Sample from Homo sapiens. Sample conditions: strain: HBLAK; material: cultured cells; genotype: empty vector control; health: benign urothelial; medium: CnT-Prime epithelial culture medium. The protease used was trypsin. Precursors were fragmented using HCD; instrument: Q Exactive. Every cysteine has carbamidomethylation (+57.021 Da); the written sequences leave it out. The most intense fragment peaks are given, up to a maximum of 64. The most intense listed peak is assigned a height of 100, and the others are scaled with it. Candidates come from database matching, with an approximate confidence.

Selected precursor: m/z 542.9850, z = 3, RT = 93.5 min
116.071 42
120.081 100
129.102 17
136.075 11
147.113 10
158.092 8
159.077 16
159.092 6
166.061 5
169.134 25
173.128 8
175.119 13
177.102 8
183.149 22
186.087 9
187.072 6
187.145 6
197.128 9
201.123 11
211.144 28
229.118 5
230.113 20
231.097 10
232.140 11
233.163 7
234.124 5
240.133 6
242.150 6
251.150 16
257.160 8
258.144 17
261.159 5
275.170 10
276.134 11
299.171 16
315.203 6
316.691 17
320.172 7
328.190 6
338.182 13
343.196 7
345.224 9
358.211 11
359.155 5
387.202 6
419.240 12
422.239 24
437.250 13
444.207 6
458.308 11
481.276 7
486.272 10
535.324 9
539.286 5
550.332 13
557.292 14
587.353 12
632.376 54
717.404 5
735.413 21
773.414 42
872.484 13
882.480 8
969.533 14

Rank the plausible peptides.
IHSVLQGFIPLFQK (secure)

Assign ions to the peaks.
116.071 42 ?
120.081 100 immonium F
129.102 17 y1-H2O
136.075 11 ?
147.113 10 y1
158.092 8 ?
159.077 16 ?
159.092 6 ?
166.061 5 ?
169.134 25 ?
173.128 8 ?
175.119 13 ?
177.102 8 ?
183.149 22 ?
186.087 9 ?
187.072 6 ?
187.145 6 ?
197.128 9 ?
201.123 11 ?
211.144 28 ?
229.118 5 ?
230.113 20 ?
231.097 10 ?
232.140 11 ?
233.163 7 ?
234.124 5 ?
240.133 6 ?
242.150 6 ?
251.150 16 b2
257.160 8 y2-H2O
258.144 17 y2-NH3
261.159 5 ?
275.170 10 y2
276.134 11 ?
299.171 16 int. LQG
315.203 6 ?
316.691 17 y5 2+
320.172 7 b3-H2O
328.190 6 ?
338.182 13 b3
343.196 7 ?
345.224 9 ?
358.211 11 int. FIP
359.155 5 ?
387.202 6 ?
419.240 12 b4-H2O
422.239 24 y3
437.250 13 b4
444.207 6 ?
458.308 11 ?
481.276 7 ?
486.272 10 int. PLFQ
535.324 9 y4
539.286 5 ?
550.332 13 b5
557.292 14 ?
587.353 12 ?
632.376 54 y5
717.404 5 b7-H2O
735.413 21 b7
773.414 42 ?
872.484 13 ?
882.480 8 b8
969.533 14 ?
Probable co-eluting peptide: TGAIVDVPVGEELLGR, charge 3, m/z 542.30; its peaks: b2 = 159.077 | y1 = 175.119 | b3 = 230.113 | y2 = 232.140 | b4 = 343.196 | y3 = 345.224 | y4 = 458.308 | b6 = 557.292 | y5 = 587.353 | y7 = 773.414 | y8 = 872.484 | y9 = 969.533